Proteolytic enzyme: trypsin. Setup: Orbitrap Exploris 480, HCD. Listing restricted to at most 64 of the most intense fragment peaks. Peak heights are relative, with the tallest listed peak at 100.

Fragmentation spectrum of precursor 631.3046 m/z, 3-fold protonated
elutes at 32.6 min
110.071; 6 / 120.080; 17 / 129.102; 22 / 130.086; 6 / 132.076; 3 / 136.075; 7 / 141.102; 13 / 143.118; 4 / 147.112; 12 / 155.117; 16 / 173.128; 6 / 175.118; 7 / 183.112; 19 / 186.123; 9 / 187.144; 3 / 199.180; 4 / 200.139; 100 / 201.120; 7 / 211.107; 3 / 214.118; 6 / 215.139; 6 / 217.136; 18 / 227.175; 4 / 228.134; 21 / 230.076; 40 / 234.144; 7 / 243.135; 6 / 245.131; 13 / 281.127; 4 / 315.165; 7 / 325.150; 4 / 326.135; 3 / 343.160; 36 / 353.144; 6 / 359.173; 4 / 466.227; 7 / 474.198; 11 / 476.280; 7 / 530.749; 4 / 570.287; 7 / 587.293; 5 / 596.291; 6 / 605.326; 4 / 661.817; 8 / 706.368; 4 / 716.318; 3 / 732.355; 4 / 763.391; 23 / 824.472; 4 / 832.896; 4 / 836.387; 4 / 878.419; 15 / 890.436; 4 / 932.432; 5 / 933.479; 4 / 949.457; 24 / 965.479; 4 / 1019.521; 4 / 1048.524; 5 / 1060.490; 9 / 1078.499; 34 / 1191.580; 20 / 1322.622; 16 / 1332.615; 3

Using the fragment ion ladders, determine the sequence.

The neutral mass of the precursor (m/z 631.3046, 3+) is 1890.892 Da.

y-ion ladder, read starting at the C-terminus, from H2O plus a proton (19.018):
y1 147.112: +128.094 = K
y2 234.144: +87.032 = S
y4 476.280: +242.136 = a gap consistent with E + L/I, or K + N
y5 605.326: +129.046 = E
y6 706.368: +101.042 = T
y7 763.391: +57.023 = G
y8 878.419: +115.028 = D
y9 949.457: +71.038 = A
y10 1078.499: +129.042 = E
y11 1191.580: +113.081 = L/I
y12 1322.622: +131.042 = M
The gap from the last y ion to the whole peptide (MH+) is 569.28, which corresponds to a gap (residues unknown)

Beginning at a proton (1.007), read the b ions from the N-terminus:
b2 228.134: +227.127 = a gap consistent with A + R, or L/I + N, or Q + V
b3 343.160: +115.026 = D
b5 570.287: +227.127 = a gap consistent with A + R, or L/I + N, or Q + V

These steps get as far as (227.127 Da)D(227.127 Da)MLEADGTE(242.136 Da)SK, leaving the gaps open. L = Leu or Ile.

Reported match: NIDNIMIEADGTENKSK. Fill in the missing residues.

227.127: NI, 227.127 by calculation
227.127: NI, 227.127 by calculation
242.136: NK, 242.138 by calculation
Peptide mass: 1890.899 Da (calculated).

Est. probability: 0.99
Fragment assignments: 200.14 = a2 | 230.08 = int DN | 343.16 = b3 | 1078.50 = y10 | 949.46 = y9 | 763.39 = y7 | 129.10 = y1-H2O | 228.13 = b2 | 1191.58 = y11 | 217.14 = int IM-CO | 1322.62 = y12 | 878.42 = y8 | 245.13 = int IM | 147.11 = y1 | 474.20 = int DNIM | 1060.49 = y10-H2O | 661.82 = y12^2+ | 476.28 = y4 | 466.23 = y9-H2O^2+ | 315.17 = a3 | 234.14 = y2 | 570.29 = b5 | 130.09 = y1-NH3 | 596.29 = y11^2+ | 215.14 = int IE-CO | 243.14 = int IE | 587.29 = y11-H2O^2+ | 932.43 = y9-NH3 | 605.33 = y5 | 530.75 = y10-H2O^2+ | 359.17 = int NIM | 832.90 = y15^2+ | 325.15 = b3-H2O | 706.37 = y6 | 211.11 = b2-NH3 | 326.14 = b3-NH3